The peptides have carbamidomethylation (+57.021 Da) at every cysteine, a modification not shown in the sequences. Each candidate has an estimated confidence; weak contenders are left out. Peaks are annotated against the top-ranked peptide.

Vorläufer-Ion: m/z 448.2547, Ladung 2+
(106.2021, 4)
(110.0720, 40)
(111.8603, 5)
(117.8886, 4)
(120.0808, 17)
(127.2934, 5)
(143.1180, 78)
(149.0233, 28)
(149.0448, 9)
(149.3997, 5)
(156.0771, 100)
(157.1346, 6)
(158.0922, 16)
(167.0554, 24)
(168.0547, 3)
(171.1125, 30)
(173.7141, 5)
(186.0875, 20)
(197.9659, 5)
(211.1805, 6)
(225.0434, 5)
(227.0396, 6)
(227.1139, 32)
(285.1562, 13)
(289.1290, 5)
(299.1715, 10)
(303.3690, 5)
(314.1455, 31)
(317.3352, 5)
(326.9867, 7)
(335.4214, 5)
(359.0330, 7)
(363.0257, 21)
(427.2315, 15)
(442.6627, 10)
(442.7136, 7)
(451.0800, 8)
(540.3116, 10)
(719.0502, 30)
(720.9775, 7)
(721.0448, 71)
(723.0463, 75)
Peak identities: 156.0771 -> y1, 143.1180 -> a2, 110.0720 -> immonium H, 227.1139 -> y2, 314.1455 -> y3, 171.1125 -> b2, 186.0875 -> NA internal, 158.0922 -> NA-CO internal, 427.2315 -> y4, 285.1562 -> b3, 540.3116 -> y5, 299.1715 -> LNA internal
Suggested sequence: GLNAILSAH
Assignment confidence: 99%
Modified residues: none; Molecular formula: C39H66N12O12; Theoretical neutral mass: 894.4923 Da; Mass error: +2.8 ppm; Backbone bonds with an ion: 7 of 8; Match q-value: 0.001; Source protein: 5'-Nucleotidase C-terminal domain-containing protein (HMPREF9195_01411, A0AA87NRB0); Position in protein: 261-269; Measured neutral mass: 894.495 Da; Residues the ladder does not order: G1-L2

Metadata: Digestion was done with trypsin. Instrument: Q Exactive.